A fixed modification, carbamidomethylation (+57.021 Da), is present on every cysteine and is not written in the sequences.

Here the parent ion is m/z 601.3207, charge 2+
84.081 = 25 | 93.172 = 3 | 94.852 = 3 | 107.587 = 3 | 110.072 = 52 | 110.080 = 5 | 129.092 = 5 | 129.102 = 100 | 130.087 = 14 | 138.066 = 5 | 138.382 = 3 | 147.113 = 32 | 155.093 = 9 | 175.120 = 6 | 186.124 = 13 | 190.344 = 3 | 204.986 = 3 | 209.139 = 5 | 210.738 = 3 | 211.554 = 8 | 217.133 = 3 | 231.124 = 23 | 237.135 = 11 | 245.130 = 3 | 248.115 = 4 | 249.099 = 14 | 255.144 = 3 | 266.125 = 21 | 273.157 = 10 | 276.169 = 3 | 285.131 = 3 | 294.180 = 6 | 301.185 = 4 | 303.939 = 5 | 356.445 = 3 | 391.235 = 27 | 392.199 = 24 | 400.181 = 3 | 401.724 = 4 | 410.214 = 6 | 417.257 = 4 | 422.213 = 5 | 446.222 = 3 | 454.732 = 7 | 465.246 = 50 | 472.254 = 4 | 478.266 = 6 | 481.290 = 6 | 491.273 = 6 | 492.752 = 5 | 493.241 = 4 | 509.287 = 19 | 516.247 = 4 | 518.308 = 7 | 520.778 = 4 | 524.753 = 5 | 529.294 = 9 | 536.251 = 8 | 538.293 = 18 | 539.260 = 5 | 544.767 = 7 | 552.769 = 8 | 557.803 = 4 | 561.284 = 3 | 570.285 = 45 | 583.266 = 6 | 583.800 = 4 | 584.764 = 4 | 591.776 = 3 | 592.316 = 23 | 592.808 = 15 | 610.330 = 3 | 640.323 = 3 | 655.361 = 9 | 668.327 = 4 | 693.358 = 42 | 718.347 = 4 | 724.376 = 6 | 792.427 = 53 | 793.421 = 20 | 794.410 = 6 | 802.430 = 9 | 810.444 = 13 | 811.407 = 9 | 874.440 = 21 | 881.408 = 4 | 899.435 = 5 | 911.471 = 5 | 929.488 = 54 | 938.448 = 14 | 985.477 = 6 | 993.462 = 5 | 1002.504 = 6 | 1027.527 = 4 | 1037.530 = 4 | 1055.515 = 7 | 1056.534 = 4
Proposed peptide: SGKHVTNSPFK, 0.99
Modified residues: none
Error: +1.4 ppm
Matched intensity: 62%
Stretches of unproven order: none
Peaks accounted for: 84.081 imm K-NH3; 110.072 imm H; 129.102 y1-H2O; 130.087 y1-NH3; 147.113 y1; 186.124 int GK; 209.139 int HV-CO; 217.133 int PF-CO; 237.135 int HV; 245.130 int PF; 255.144 b5++; 273.157 b3; 276.169 y2-H2O; 294.180 y2; 391.235 y3; 392.199 b4-H2O; 400.181 int TNSP; 410.214 b4; 446.222 b9-NH3++; 454.732 b9++; 465.246 y8++; 478.266 y4; 481.290 a5; 491.273 b5-H2O; 509.287 b5; 520.778 y9-NH3++; 529.294 y9++; 557.803 y10++; 592.316 y5; 592.808 parent-NH3++; 610.330 b6; 693.358 y6; 724.376 b7; 792.427 y7; 811.407 b8; 911.471 y8-H2O; 929.488 y8; 1027.527 a10; 1037.530 b10-H2O; 1055.515 b10

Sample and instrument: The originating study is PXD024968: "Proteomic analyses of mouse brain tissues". The biological source of the sample is Mus musculus. The proteins were cleaved with trypsin. Spectra from Q Exactive HF, fragmentation method HCD.